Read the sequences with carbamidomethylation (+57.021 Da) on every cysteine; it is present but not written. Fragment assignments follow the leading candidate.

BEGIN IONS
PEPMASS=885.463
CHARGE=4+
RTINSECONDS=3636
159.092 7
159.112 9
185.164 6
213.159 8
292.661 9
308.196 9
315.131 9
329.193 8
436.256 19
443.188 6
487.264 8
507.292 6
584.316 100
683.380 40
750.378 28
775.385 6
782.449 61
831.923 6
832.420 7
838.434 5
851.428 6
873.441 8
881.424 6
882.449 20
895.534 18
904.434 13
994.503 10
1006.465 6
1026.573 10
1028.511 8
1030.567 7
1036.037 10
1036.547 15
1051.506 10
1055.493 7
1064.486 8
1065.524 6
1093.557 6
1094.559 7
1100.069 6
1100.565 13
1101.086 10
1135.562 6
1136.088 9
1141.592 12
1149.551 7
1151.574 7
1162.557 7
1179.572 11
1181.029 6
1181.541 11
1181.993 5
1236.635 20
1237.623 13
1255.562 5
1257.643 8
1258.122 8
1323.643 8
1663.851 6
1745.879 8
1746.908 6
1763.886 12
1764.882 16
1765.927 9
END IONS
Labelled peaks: 329.19 -> y3, 487.26 -> y5, 584.32 -> y6, 292.66 -> y6^2+, 683.38 -> y7, 782.45 -> y8, 895.53 -> y9, 1026.57 -> y10, 1141.59 -> y11, 1663.85 -> y31^2+, 832.42 -> y31^4+, 213.16 -> b2, 1236.64 -> b11, 775.39 -> b14^2+, 831.92 -> b15^2+, 1763.89 -> b16, 882.45 -> b16^2+, 1036.04 -> b19^2+, 1100.07 -> b20^2+, 838.43 -> b23^3+, 1094.56 -> y21-H2O^2+, 1745.88 -> b16-H2O, 873.44 -> b16-H2O^2+, 185.16 -> a2, 308.20 -> int PPI, 315.13 -> int AQD, 436.26 -> int PPIQ, 443.19 -> int QAQD, 507.29 -> int PPIQA, 1036.55 -> b19^2+ isotope, 1100.57 -> b20^2+ isotope, 1764.88 -> b16 isotope
Peptide matches:
- VLSANK[GG]HGLSDPSEITPPIQAQDMIVVPSAPGR 90%
Mods: a diglycine remnant of ubiquitin on K6 | Formula: C153H252N44O50S | Backbone bonds with an ion: 15 of 32 | Precursor neutral mass: 3537.823 Da | Residues the ladder does not order: V1-L2, S3-D11, P12-E14, P17-I19, A21-Q22, S29-A30, P31-R33

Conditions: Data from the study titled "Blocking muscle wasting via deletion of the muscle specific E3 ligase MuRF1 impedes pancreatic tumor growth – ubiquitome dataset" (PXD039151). Species sampled: Mus musculus. Tibialis anterior muscles pooled per group (3-6 mice), proteins extracted and trypsin digested, diGly (K-ε-GG) peptides enriched with the PTMScan Ubiquitin Remnant Motif kit, LC-MS/MS on Orbitrap Fusion Lumos. The sample: material: tibialis anterior muscle (pooled); extract: diGly (K-ε-GG) ubiquitin remnant peptide enrichment. The peptides result from digestion with trypsin. The instrument in this experiment was Orbitrap Fusion Lumos; ions were fragmented by HCD.